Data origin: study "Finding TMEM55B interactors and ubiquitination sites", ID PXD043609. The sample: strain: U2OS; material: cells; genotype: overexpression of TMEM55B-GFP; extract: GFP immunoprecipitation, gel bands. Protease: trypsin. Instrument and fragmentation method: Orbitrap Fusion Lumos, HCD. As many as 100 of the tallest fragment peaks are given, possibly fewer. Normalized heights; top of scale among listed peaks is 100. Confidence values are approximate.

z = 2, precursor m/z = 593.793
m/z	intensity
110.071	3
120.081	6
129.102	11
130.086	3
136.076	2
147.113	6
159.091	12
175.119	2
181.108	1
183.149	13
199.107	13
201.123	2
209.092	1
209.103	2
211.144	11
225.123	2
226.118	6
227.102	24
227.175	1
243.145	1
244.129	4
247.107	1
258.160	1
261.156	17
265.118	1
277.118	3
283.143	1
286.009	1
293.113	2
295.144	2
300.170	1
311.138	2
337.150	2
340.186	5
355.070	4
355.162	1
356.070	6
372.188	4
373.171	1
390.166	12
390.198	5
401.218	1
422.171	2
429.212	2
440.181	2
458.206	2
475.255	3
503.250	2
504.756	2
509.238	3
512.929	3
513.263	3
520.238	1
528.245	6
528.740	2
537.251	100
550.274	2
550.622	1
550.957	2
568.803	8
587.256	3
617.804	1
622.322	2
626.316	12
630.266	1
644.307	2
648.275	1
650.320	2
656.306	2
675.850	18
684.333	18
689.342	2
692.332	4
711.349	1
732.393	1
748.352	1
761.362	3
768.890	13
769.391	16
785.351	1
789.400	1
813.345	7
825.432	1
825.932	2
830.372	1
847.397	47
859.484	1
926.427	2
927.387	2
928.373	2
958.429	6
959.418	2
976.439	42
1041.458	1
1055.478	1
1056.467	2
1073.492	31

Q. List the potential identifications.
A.
#1 LPEYFFENK, probability 0.99

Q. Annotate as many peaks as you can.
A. 537.251 y8++, 847.397 y6+, 976.439 y7+, 1073.492 y8+, 227.102 PE internal, 684.333 y5+, 261.156 y2+, 199.107 PE-CO internal, 183.149 a2+, 390.166 PEY internal, 129.102 y1-H2O+, 211.144 b2+, 813.345 PEYFFE internal, 528.245 y8-H2O++, 147.113 y1+, 958.429 y7-H2O+, 120.081 immonium F, 390.198 y3+, 340.186 b3+, 244.129 y2-NH3+, 372.188 y3-H2O+, 475.255 a4+, 130.086 y1-NH3+, 277.118 FE internal, 136.076 immonium Y, 528.740 y8-NH3++, 622.322 a5+, 440.181 EYF internal, 959.418 y7-NH3+, 926.427 b7+, 295.144 FF internal, 311.138 YF internal, 458.206 YFF internal, 1056.467 y8-NH3+, 293.113 EY internal, 503.250 b4+, 422.171 EYF-H2O internal, 650.320 b5+, 830.372 y6-NH3+, 243.145 y2-H2O+, 1055.478 y8-H2O+, 265.118 EY-CO internal, 520.238 y4-NH3+, 373.171 y3-NH3+, 209.092 PE-H2O internal, 283.143 YF-CO internal

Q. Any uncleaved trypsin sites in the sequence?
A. No, none.

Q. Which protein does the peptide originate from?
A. Fanconi anemia group D2 protein (FANCD2, Q9BXW9), residues 157 to 165.

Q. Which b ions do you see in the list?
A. b2, b3, b4, b5 and b7.

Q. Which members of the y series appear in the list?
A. y1, y2, y3, y5, y6, y7 and y8.